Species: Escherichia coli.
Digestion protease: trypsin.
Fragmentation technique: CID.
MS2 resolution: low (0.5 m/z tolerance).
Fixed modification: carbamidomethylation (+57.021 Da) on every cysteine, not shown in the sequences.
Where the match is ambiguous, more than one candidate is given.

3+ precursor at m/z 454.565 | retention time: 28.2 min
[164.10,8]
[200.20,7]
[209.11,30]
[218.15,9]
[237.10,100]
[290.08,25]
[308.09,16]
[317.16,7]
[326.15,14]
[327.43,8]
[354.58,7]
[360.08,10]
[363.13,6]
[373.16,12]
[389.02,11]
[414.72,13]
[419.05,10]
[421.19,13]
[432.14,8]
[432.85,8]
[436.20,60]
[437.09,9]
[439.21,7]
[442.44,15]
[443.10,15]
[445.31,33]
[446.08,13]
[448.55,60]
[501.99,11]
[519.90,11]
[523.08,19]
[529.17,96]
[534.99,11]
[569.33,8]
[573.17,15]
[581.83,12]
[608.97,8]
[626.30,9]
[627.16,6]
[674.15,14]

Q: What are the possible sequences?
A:
1. AKPDIEANYQGR, probability 98%

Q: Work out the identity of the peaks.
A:
ion	m/z
y3	360.08
y4	523.08
y7^2	419.05
y10^2	581.83
b2	200.20
b7^2	363.13
b9^2	501.99
parent-18^3	448.55

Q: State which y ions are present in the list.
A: y3, y4, y7 and y10.

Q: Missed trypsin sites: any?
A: Count: 0.

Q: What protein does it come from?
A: Outer membrane protein Slp (slp, P37194), residues 82 to 93.